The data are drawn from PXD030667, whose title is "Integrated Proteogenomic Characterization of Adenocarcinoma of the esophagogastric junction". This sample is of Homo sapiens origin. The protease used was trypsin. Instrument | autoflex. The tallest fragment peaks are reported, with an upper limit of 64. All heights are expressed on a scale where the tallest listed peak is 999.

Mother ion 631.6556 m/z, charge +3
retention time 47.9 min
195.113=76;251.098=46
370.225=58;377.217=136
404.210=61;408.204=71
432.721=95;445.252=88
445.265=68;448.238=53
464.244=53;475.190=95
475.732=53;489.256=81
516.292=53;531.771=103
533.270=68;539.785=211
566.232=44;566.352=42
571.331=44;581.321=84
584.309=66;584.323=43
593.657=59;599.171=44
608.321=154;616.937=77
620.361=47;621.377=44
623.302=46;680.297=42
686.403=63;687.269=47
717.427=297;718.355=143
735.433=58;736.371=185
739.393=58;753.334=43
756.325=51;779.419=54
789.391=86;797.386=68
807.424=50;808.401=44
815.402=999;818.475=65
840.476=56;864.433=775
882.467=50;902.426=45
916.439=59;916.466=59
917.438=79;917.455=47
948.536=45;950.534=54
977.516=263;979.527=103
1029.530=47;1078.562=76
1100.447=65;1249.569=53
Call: HPPLYQAGLTPPLS(ph)PPK, probability 99%
Elemental formula: C86H134N21O25P; Calculated monoisotopic mass: 1891.9597 Da; Mass error: -7.8 ppm; Matched intensity: 63%; Bonds covered: 8 of 16; Residues the ladder does not order: H1-L4, P12-K17
Marked peaks:
815.402 → y7
864.433 → b8
717.427 → y7-H3PO4
977.516 → b9
539.785 → b10++
736.371 → b6
608.321 → b5
718.355 → y6
432.721 → b8++
475.190 → int PPLS(ph)
445.252 → b4
789.391 → b7-H2O
489.256 → b9++
195.113 → int PP
1078.562 → b10
408.204 → y7++
797.386 → y7-H2O
818.475 → y8-H3PO4
404.210 → b7++
916.466 → y8
779.419 → a7
807.424 → b7
1029.530 → y9